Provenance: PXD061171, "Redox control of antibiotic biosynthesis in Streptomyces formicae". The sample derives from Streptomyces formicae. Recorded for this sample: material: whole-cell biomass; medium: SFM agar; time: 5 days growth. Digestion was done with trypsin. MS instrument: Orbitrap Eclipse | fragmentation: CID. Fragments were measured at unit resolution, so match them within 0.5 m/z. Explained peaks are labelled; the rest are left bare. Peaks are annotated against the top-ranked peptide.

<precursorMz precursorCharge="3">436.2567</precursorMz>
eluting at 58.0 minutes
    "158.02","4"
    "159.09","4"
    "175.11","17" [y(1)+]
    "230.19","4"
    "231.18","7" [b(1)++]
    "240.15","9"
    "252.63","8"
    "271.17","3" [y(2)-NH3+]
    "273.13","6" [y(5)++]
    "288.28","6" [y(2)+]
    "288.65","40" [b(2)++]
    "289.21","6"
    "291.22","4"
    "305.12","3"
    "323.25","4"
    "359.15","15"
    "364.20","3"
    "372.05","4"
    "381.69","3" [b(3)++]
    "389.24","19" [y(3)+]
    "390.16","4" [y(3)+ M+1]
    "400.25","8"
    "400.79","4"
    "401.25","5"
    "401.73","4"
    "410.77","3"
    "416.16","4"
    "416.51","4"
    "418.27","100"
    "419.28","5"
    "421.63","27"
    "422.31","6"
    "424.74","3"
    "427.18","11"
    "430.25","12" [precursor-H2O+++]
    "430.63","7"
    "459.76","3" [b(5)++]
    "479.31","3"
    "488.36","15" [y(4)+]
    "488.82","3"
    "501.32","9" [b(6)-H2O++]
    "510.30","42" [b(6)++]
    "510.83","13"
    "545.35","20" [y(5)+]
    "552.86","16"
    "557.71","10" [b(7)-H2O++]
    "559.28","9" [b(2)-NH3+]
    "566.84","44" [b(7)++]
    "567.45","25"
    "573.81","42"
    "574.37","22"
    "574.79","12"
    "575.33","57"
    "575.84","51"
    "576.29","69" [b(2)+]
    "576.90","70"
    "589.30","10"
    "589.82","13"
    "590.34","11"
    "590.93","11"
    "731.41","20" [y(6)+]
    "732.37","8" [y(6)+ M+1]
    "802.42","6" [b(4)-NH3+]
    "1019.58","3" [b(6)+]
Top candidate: [+304.2071]-RDWGVTIR (0.99)
Molecular formula: C52[13C]7H96N16[15N]2O15 | Monoisotopic mass: 1305.7478 Da | Precursor error: +0.4 ppm | Intensity explained: 38% | Backbone bonds with an ion: 7 of 7 | Order not shown by the fragments: none